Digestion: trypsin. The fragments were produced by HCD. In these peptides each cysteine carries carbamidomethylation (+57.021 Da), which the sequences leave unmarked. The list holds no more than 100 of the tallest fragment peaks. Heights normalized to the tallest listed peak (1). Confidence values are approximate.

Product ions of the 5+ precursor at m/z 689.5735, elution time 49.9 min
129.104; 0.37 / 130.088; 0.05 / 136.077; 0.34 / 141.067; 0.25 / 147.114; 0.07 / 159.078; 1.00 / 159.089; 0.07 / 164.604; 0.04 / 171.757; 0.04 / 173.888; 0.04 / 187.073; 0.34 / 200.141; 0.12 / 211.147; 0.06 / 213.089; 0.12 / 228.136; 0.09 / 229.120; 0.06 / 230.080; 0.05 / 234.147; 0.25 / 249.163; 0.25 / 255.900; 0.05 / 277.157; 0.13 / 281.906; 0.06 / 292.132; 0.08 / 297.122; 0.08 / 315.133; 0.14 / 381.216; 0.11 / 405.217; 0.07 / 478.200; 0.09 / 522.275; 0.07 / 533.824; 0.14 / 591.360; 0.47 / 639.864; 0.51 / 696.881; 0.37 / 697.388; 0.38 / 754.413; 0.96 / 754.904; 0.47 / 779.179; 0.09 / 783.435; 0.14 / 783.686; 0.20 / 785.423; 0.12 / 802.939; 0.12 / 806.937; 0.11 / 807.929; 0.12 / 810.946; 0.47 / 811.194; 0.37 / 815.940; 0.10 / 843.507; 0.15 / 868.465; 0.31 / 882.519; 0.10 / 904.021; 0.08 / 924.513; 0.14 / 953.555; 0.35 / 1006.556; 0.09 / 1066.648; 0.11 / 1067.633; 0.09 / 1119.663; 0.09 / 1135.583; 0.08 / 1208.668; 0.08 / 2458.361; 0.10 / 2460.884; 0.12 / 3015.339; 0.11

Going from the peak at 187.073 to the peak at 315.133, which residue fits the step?
It works out to 128.060, which fits glutamine (Q) (residue mass 128.059).

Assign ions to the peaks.
  159.08 a2
  754.41 y6
  639.86 y11++
  591.36 y5
  810.95 y14++
  697.39 y12++ M+1
  696.88 y12++
  129.10 y1-H2O
  953.56 y8
  136.08 imm. Y
  187.07 b2
  249.16 int YL-CO
  234.15 y2
  533.82 y9++
  315.13 b3
  924.51 y16++
  277.16 int YL
  213.09 int PD
  200.14 int AK
  381.22 y3
  1066.65 y9
  882.52 y7
  228.14 int LN
  478.20 b4
  1135.58 b10-H2O
  297.12 b3-H2O
  292.13 int QY
  147.11 y1
  405.22 int QYL
  211.15 int PL
  229.12 int EV
  230.08 int DN
  130.09 y1-NH3

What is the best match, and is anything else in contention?
DAQYLYLKGTKSEVLNIDNPDLAKYPLFSK
Reliability: secure, 99%

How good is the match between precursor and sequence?
We calculate m/z 689.5678, so the error is +8.3 ppm.

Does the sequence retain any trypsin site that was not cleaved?
The chain stayed uncut after K8, K11 and K24, which makes 3.

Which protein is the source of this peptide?
tRNA wybutosine-synthesizing protein 5 (TYW5, A2RUC4), residues 184 to 213.

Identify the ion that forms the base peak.
It is a2 at m/z 159.078: the first 2 residues (DA), charge 1+, minus CO.